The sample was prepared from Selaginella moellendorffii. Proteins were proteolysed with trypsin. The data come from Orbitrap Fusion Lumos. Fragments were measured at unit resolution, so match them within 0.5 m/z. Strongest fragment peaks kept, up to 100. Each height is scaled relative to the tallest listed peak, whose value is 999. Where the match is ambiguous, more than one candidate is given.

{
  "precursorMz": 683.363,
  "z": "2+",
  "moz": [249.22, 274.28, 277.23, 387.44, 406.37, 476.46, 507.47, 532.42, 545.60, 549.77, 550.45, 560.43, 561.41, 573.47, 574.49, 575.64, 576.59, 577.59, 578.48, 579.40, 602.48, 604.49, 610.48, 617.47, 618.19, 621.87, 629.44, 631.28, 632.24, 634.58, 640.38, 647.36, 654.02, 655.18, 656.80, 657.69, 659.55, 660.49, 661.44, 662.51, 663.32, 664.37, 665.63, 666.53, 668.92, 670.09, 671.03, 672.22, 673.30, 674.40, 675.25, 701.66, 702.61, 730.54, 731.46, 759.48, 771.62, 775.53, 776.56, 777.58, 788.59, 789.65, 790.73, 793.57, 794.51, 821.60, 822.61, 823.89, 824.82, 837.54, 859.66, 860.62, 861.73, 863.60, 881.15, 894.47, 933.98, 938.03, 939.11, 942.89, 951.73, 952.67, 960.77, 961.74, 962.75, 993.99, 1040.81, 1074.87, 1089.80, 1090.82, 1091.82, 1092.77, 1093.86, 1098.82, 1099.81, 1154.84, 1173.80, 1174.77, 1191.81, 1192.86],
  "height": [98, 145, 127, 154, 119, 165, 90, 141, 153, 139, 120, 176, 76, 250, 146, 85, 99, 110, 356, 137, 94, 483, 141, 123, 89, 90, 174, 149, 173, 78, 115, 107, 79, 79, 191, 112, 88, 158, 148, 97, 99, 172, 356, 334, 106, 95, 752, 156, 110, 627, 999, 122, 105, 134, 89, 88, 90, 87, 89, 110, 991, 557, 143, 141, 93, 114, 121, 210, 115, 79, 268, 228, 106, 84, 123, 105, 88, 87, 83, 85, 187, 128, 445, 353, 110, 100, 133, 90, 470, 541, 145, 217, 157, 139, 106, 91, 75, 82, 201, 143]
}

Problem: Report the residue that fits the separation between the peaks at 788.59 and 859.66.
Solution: They sit 71.07 apart, and that matches alanine (A) (residue mass 71.04).

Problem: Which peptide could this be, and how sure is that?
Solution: YLETASQWLVR, secure, 99%

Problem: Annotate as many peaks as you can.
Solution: 274.28 [y2] | 277.23 [b2] | 387.44 [y3] | 406.37 [b3] | 507.47 [b4] | 545.60 [y9^2] | 560.43 [b5-H2O] | 573.47 [y4] | 578.48 [b5] | 579.40 [b5 13C] | 665.63 [b6] | 674.40 [p-H2O^2] | 701.66 [y5] | 771.62 [y6-NH3] | 775.53 [b7-H2O] | 776.56 [b7-NH3] | 788.59 [y6] | 789.65 [y6 13C] | 793.57 [b7] | 794.51 [b7 13C] | 859.66 [y7] | 960.77 [y8] | 1089.80 [y9] | 1092.77 [b9] | 1093.86 [b9 13C] | 1173.80 [b10-H2O] | 1174.77 [b10-NH3] | 1191.81 [b10] | 1192.86 [b10 13C]

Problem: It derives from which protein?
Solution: AIG1-type G domain-containing protein (SELMODRAFT_182672, D8SU20), residues 606 to 616 (other genes whose proteins hold it: 1).

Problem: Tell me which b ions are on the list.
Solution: b2, b3, b4, b5, b6, b7, b9 and b10.